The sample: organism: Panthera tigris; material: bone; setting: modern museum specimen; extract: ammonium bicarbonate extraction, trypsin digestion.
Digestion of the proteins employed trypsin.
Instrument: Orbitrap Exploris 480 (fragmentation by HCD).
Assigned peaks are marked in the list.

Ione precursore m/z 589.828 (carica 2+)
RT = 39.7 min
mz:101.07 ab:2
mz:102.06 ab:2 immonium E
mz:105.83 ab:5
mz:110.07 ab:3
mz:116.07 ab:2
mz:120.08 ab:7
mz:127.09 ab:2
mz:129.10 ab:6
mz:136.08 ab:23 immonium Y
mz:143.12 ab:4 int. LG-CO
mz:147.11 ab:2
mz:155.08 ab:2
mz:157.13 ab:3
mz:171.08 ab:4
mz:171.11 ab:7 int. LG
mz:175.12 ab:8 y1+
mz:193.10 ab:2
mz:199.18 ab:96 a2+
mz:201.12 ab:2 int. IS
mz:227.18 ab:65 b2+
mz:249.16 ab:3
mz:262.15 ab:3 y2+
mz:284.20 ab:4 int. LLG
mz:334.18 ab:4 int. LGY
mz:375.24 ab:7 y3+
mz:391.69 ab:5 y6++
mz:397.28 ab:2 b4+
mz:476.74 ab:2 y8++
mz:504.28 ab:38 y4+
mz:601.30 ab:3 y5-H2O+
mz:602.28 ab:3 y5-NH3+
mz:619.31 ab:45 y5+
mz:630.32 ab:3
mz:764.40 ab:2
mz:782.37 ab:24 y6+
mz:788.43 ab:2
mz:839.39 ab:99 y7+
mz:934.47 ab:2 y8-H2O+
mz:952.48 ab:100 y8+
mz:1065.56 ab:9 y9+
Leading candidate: LLLGYN[+0.9840]EISR - 99%
Mods: deamidation on N6 | Theoretical neutral mass: 1177.6343 Da | Matched intensity: 91% | From protein: Osteomodulin (OMD, A0A8C8XXP0) | Position in protein: 167-176